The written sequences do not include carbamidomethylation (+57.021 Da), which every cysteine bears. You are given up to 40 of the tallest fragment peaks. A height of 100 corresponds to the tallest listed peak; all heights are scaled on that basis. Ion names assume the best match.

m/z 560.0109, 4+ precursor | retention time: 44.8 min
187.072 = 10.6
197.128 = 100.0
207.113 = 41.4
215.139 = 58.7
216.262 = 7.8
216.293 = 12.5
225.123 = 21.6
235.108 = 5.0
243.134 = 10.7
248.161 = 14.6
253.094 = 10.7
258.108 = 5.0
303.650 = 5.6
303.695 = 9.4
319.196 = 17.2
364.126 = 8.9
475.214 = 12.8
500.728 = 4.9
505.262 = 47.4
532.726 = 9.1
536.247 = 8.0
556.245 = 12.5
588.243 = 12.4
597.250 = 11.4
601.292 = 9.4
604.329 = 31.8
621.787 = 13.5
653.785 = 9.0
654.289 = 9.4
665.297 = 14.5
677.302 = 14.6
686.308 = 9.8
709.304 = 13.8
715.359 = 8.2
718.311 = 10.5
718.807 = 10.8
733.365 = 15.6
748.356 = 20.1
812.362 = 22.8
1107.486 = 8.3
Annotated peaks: y2 = 248.161; y3 = 319.196; y5 = 505.262; y6 = 604.329; y7 = 733.365; b2 = 235.108; y7-18 = 715.359; y11-17^2 = 621.787; a2 = 207.113; int GEA = 258.108
First choice: SFDKAKEDGFDTYEVGEATK
ID confidence: highly likely, 90%
Not ruled out: none in contention
Mods: none
Chemical formula: C98H145N23O37
Calculated mass: 2236.0172 Da
Error: -1.2 ppm
Explained intensity: 29%
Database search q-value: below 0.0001
Species: Streptococcus mutans
Residues the ladder does not order: S1-F2, D3-Y13, G16-E17, T19-K20

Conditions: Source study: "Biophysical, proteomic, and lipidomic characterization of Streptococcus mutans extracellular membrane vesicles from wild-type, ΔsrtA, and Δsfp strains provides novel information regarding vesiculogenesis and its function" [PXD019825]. The sample was obtained from Streptococcus mutans serotype C. Sample conditions: material: cytoplasmic membrane; medium: Terleckyj defined medium; genotype: wild type. Digestion of the proteins employed trypsin. Acquisition was done on Q Exactive HF.